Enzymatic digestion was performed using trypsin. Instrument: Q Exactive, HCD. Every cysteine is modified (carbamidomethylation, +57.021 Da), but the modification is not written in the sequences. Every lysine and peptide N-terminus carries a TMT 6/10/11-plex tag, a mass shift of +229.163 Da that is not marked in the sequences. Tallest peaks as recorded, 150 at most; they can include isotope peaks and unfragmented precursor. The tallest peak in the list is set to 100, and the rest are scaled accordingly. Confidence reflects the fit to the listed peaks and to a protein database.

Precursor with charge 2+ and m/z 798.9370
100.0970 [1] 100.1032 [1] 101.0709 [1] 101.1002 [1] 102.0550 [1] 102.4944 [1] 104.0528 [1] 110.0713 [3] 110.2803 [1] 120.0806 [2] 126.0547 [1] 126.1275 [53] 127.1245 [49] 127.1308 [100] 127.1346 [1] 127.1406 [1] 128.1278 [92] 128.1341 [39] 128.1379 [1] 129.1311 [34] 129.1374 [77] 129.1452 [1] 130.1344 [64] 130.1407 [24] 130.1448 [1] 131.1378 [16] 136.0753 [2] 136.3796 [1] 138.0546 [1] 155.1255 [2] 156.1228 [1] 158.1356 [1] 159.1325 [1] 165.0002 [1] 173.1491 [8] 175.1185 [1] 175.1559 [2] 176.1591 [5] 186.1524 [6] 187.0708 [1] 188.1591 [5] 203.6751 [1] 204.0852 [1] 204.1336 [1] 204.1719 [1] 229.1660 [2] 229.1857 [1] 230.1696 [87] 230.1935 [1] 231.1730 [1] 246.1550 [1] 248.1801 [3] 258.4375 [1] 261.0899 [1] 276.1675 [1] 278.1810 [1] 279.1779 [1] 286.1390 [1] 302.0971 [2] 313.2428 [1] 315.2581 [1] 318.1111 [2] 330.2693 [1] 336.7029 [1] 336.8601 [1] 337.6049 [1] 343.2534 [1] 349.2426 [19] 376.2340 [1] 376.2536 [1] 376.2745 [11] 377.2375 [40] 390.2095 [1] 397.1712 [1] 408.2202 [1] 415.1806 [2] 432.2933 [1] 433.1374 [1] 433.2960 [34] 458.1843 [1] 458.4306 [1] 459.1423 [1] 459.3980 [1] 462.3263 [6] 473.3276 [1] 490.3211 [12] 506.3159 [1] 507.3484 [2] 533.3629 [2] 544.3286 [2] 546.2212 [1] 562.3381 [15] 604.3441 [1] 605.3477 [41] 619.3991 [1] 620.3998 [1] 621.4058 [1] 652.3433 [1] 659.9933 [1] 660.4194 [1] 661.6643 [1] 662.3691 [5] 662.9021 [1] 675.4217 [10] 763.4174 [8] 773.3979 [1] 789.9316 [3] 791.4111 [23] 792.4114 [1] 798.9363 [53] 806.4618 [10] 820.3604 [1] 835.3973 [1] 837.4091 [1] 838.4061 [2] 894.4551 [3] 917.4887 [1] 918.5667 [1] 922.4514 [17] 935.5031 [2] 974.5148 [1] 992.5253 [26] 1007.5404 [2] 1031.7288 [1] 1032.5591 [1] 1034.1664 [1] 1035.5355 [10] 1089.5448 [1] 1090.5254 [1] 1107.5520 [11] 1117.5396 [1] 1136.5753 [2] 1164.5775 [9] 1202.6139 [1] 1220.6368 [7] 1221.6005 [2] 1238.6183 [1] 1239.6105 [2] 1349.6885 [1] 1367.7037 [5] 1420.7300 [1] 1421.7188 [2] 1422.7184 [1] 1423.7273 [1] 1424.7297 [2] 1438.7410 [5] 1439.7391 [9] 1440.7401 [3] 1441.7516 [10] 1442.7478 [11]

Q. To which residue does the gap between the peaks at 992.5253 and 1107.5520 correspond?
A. The difference is 115.0267, which corresponds to aspartate (D), residue mass 115.0269.

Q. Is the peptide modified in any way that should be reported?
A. No reportable modification.

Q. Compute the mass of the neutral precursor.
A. 1595.859 Da; that is (m/z − 1.00728) times 2.

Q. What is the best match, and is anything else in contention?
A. FIDGEMLEGK
Estimated confidence: confident
Other possibilities: none

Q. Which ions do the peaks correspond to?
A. imm E (102.0550); imm M (104.0528); imm F (120.0806); tag reporter (126.1275); tag reporter (127.1245); tag reporter (127.1308); tag reporter (127.1346); tag reporter (128.1278); tag reporter (128.1341); tag reporter (128.1379); tag reporter (129.1311); tag reporter (129.1374); tag reporter (129.1452); tag reporter (130.1344); tag reporter (130.1407); tag reporter (130.1448); tag reporter (131.1378); GE internal (187.0708); tag ion (230.1696); tag ion isotope (231.1730); EM internal (261.0899); IDG internal (286.1390); DGE internal (302.0971); GEM internal (318.1111); a1 (349.2426); y1 (376.2745); b1 (377.2375); IDGE internal (415.1806); DGEM internal (433.1374); y2 (433.2960); a2 (462.3263); b2 (490.3211); y3-H2O (544.3286); y3 (562.3381); b3 (605.3477); b4 (662.3691); y4 (675.4217); a5 (763.4174); b5-H2O (773.3979); prec-H2O++ (789.9316); b5 (791.4111); b5 isotope (792.4114); prec++ (798.9363); y5 (806.4618); a6 (894.4551); y6-H2O (917.4887); b6 (922.4514); y6 (935.5031); y7-H2O (974.5148); y7 (992.5253); a7 (1007.5404); b7 (1035.5355); y8-H2O (1089.5448); y8-NH3 (1090.5254); y8 (1107.5520); a8 (1136.5753); b8 (1164.5775); y9 (1220.6368); b9 (1221.6005)

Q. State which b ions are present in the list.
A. b1, b2, b3, b4, b5, b6, b7, b8 and b9.

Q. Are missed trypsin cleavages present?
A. Missed sites: 0.